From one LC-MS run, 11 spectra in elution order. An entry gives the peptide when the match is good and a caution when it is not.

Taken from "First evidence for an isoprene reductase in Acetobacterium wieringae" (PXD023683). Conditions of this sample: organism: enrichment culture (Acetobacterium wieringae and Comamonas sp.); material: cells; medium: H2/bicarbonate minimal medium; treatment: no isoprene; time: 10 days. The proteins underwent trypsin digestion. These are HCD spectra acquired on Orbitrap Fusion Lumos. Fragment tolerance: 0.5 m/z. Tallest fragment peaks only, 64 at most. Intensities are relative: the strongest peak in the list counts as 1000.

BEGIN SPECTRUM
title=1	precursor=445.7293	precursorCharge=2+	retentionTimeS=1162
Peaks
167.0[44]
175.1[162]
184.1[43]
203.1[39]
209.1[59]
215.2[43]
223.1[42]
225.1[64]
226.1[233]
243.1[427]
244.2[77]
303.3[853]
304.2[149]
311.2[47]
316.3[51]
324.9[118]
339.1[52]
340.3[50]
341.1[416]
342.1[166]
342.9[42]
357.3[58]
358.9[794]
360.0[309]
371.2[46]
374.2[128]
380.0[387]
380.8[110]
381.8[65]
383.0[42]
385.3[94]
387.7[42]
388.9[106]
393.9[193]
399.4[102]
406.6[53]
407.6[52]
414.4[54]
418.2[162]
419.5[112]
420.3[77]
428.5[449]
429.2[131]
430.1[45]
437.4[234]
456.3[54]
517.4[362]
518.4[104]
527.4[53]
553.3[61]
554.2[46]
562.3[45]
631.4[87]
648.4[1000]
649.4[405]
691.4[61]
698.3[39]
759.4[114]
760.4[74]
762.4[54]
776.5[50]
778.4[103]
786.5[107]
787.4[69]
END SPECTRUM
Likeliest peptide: NQMVDKR
P(correct): 0.95
Also possible: none in contention
Modifications: none
Calculated monoisotopic mass: 889.4440 Da
Measured neutral mass: 889.444 Da
Marked peaks:
y1: 175.1
a2: 215.2
b2-H2O: 225.1
b2-NH3: 226.1
b2: 243.1
y2: 303.3
y5 2+: 324.9
b3-NH3: 357.3
b6 2+: 358.9
b3: 374.2
y6 2+: 388.9
y3: 418.2
b4-NH3: 456.3
y4: 517.4
y4 13C: 518.4
y5-NH3: 631.4
y5: 648.4
y5 13C: 649.4
b6-H2O: 698.3
y6-NH3: 759.4
y6: 776.5

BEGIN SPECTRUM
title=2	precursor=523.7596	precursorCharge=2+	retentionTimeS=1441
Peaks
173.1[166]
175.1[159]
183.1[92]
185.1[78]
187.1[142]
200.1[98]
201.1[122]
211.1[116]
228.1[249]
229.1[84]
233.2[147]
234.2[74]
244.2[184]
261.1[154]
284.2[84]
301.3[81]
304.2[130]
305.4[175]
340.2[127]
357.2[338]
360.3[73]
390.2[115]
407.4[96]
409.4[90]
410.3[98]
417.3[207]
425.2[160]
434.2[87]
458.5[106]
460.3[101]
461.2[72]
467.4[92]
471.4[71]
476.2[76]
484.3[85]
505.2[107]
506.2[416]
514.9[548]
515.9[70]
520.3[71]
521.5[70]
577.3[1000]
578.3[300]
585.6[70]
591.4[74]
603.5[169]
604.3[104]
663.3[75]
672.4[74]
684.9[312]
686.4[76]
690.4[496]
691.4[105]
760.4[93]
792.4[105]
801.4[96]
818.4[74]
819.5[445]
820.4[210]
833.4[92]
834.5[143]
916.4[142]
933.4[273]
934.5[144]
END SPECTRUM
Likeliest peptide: LNEIGSEER
P(correct): 0.98
Also possible: none in contention
Modifications: none
Calculated monoisotopic mass: 1045.5040 Da
Measured neutral mass: 1045.505 Da
Marked peaks:
y1: 175.1
a2: 200.1
b2-NH3: 211.1
b2: 228.1
y2: 304.2
b3-NH3: 340.2
b3: 357.2
y7 2+: 410.3
y8 2+: 467.4
parent-H2O 2+: 514.9
y4: 520.3
y5: 577.3
y5 13C: 578.3
y6-H2O: 672.4
y6: 690.4
y6 13C: 691.4
y7-H2O: 801.4
y7: 819.5
y7 13C: 820.4
y8-NH3: 916.4
y8: 933.4
y8 13C: 934.5

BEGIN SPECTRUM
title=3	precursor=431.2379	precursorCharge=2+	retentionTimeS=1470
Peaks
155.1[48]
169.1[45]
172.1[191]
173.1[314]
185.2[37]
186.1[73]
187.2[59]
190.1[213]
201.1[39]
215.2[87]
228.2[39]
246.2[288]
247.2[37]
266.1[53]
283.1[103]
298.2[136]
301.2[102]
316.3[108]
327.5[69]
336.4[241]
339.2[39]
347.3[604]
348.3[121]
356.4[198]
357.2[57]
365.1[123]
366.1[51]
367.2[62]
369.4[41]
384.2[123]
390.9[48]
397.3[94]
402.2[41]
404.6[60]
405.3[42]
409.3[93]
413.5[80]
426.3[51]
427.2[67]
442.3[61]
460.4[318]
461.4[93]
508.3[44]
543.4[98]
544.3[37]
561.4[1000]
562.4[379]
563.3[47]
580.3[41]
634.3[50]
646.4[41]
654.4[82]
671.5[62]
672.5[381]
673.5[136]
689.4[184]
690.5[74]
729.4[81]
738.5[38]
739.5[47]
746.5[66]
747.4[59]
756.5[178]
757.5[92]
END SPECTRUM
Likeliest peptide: DGQTLTVK
P(correct): 0.95
Also possible: none in contention
Modifications: none
Calculated monoisotopic mass: 860.4603 Da
Measured neutral mass: 860.461 Da
Marked peaks:
b2-H2O: 155.1
b2: 173.1
y2-H2O: 228.2
y2: 246.2
b3-H2O: 283.1
b3: 301.2
y6-H2O 2+: 336.4
y3: 347.3
b4-H2O: 384.2
b4: 402.2
y4-H2O: 442.3
y4: 460.4
y4 13C: 461.4
y5-H2O: 543.4
y5: 561.4
y5 13C: 562.4
y6-H2O: 671.5
y6-NH3: 672.5
y6-NH3 13C: 673.5
y6: 689.4
y6 13C: 690.5
y7-NH3: 729.4
y7: 746.5

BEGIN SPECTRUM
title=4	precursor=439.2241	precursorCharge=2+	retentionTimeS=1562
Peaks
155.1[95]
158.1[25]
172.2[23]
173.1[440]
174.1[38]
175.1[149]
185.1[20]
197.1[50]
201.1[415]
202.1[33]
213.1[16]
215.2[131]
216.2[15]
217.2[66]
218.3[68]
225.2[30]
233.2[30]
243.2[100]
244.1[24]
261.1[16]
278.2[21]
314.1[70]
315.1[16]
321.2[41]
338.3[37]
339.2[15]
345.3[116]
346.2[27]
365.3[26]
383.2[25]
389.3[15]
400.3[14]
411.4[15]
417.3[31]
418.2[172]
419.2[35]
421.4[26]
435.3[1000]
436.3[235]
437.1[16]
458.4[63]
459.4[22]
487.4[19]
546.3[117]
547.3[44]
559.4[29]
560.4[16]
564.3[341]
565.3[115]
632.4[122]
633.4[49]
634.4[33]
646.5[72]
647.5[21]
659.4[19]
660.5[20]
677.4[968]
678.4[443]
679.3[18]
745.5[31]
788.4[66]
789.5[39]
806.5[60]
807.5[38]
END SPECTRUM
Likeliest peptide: AELEPYR
P(correct): 0.98
Also possible: none in contention
Modifications: none
Calculated monoisotopic mass: 876.4341 Da
Measured neutral mass: 876.434 Da
Marked peaks:
y1-NH3: 158.1
a2: 173.1
y1: 175.1
b2: 201.1
b3: 314.1
y2-NH3: 321.2
y2: 338.3
y3-H2O: 417.3
y3-NH3: 418.2
y3-NH3 13C: 419.2
y3: 435.3
y3 13C: 436.3
y4-H2O: 546.3
y4: 564.3
y4 13C: 565.3
y5: 677.4
y5 13C: 678.4
y6-H2O: 788.4
y6: 806.5
y6 13C: 807.5

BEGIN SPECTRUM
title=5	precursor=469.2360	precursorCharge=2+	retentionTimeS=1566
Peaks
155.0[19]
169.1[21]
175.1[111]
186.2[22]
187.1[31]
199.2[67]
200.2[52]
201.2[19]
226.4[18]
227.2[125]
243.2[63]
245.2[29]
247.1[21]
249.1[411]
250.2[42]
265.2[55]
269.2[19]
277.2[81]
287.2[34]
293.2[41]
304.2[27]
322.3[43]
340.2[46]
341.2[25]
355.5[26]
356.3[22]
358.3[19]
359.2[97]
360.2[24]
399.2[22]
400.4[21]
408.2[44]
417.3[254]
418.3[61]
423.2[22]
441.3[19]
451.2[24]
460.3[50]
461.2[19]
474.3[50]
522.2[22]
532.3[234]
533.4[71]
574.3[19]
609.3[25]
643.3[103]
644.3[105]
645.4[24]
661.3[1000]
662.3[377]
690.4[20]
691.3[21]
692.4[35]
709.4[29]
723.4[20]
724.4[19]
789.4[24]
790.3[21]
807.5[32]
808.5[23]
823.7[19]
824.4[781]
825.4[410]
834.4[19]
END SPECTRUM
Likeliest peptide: IYEDIER
P(correct): 0.98
Also possible: none in contention
Modifications: none
Calculated monoisotopic mass: 936.4553 Da
Measured neutral mass: 936.457 Da
Marked peaks:
y1: 175.1
a2: 249.1
b2: 277.2
y2-NH3: 287.2
y2: 304.2
y3: 417.3
y3 13C: 418.3
y4: 532.3
y4 13C: 533.4
y5-H2O: 643.3
y5-NH3: 644.3
y5-NH3 13C: 645.4
y5: 661.3
y5 13C: 662.3
y6: 824.4
y6 13C: 825.4

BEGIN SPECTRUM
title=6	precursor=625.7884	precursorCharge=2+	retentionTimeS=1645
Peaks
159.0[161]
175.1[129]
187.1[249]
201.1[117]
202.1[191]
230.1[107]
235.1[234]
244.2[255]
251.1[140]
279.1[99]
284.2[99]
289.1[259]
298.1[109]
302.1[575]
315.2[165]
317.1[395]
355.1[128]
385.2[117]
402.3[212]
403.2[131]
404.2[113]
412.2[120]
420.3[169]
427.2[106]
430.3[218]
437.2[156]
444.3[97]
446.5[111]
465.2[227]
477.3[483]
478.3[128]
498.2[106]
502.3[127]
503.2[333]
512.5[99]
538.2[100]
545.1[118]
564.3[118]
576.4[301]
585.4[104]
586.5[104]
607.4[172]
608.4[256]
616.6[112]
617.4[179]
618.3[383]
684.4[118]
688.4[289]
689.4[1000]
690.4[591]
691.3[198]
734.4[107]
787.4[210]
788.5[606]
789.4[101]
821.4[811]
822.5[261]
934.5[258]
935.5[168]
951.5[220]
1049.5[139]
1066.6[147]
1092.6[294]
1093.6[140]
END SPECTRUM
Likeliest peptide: SGGDLMNVGGSEK
P(correct): 0.98
Also possible: none in contention
Modifications: none
Calculated monoisotopic mass: 1249.5609 Da
Measured neutral mass: 1249.562 Da
Marked peaks:
b3: 202.1
a4: 289.1
b4: 317.1
a5 or y4-H2O: 402.3
b5-H2O: 412.2
y4: 420.3
b5: 430.3
y5: 477.3
y5 13C: 478.3
y6: 576.4
y7: 690.4
y7 13C: 691.3
y8: 821.4
y8 13C: 822.5
y9: 934.5
y9 13C: 935.5
y10: 1049.5

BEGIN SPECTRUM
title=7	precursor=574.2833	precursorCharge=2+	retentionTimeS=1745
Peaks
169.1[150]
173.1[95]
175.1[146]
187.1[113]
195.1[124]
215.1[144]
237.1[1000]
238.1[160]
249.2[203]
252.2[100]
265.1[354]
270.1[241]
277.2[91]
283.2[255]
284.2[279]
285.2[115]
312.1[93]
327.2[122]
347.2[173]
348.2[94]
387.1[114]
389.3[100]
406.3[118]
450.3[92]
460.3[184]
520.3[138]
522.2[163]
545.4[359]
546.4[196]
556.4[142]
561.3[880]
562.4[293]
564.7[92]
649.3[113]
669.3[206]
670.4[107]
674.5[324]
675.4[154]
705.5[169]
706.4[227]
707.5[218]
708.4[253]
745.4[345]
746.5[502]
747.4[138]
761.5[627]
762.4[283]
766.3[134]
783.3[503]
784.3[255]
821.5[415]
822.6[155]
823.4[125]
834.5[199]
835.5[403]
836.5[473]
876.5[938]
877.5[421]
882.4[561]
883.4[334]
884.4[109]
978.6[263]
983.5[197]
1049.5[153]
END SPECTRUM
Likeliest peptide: GDVDSITIGDR
P(correct): 0.99
Also possible: none in contention
Modifications: none
Calculated monoisotopic mass: 1146.5517 Da
Measured neutral mass: 1146.552 Da
Marked peaks:
b2: 173.1
y1: 175.1
y3: 347.2
b4: 387.1
y4: 460.3
y5: 561.3
y5 13C: 562.4
y6: 674.5
y6 13C: 675.4
y7: 761.5
y7 13C: 762.4
b8-H2O: 783.3
b8-H2O 13C: 784.3
y8: 876.5
y8 13C: 877.5

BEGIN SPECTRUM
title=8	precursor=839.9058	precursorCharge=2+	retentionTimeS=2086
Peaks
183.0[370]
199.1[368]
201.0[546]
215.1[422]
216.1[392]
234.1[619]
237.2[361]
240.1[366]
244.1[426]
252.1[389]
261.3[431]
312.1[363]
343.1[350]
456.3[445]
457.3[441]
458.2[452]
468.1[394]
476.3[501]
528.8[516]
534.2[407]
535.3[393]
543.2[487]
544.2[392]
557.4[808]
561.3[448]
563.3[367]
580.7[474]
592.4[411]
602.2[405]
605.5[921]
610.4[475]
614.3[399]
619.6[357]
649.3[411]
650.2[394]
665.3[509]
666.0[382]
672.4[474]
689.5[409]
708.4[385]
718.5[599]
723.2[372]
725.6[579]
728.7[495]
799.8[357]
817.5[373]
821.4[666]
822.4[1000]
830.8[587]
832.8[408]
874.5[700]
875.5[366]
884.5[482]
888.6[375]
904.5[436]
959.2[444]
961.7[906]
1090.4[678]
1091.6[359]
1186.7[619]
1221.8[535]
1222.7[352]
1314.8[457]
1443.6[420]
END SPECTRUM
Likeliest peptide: LSEQMESGVLASWNK
P(correct): 0.95
Also possible: none in contention
Modifications: none
Calculated monoisotopic mass: 1677.8032 Da
Measured neutral mass: 1677.797 Da
Marked peaks:
y2: 261.3
b4: 458.2
y4: 534.2
y5: 605.5
y6 or b6: 718.5
y7: 817.5
parent-H2O 2+: 830.8
y8: 874.5
y8 13C: 875.5
y9: 961.7
y10: 1090.4
y10 13C: 1091.6
y11: 1221.8
y11 13C: 1222.7

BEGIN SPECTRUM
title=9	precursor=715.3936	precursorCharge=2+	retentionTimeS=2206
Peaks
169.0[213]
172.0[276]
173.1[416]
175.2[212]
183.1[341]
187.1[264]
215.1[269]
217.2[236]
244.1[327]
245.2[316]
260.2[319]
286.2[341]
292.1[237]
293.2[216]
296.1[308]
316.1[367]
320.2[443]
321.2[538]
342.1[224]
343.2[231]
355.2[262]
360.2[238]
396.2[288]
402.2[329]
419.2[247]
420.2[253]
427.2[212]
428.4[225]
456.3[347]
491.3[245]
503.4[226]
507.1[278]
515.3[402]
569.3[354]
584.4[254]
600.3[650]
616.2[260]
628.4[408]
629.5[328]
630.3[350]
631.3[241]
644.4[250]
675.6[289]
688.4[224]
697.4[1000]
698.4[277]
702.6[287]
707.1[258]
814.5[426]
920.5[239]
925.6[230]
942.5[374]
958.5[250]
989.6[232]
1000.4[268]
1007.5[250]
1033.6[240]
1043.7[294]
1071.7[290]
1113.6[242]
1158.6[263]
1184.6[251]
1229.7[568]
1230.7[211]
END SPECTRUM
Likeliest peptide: VTADTQWLLINR
P(correct): 0.99
Also possible: none in contention
Modifications: none
Calculated monoisotopic mass: 1428.7725 Da
Measured neutral mass: 1428.773 Da
Marked peaks:
a2: 173.1
y1: 175.2
b2-H2O: 183.1
a3: 244.1
y3: 402.2
y4: 515.3
b6: 616.2
y5: 628.4
y6: 814.5
y7: 942.5
y8: 1043.7
a10: 1113.6
y9: 1158.6
y10: 1229.7
y10 13C: 1230.7

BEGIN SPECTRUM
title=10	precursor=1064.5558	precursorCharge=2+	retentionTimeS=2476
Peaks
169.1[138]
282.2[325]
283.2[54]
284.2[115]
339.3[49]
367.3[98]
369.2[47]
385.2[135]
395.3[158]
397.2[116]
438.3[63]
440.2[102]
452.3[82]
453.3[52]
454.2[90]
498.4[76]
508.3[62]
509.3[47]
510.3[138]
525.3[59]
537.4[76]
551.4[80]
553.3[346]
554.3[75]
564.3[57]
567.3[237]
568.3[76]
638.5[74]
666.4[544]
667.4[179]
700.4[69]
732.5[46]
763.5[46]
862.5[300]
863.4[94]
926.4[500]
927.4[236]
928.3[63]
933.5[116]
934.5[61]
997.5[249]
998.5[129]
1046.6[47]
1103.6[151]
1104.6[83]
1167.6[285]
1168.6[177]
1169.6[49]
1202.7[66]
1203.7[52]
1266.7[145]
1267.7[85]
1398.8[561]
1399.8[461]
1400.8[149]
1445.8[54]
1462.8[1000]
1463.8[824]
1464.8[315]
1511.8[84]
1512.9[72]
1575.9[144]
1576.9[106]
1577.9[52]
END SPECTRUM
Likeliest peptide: no reliable match
Measured neutral mass: 2127.097 Da

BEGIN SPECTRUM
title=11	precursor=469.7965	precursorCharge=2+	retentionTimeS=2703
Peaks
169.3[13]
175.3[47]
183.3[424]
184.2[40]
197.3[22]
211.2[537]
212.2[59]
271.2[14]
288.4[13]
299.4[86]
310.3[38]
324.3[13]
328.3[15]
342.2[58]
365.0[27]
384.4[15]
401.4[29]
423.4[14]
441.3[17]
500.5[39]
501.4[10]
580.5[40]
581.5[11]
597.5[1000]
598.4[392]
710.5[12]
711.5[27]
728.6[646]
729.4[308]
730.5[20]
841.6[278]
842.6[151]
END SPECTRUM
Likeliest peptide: unidentified
Measured neutral mass: 937.578 Da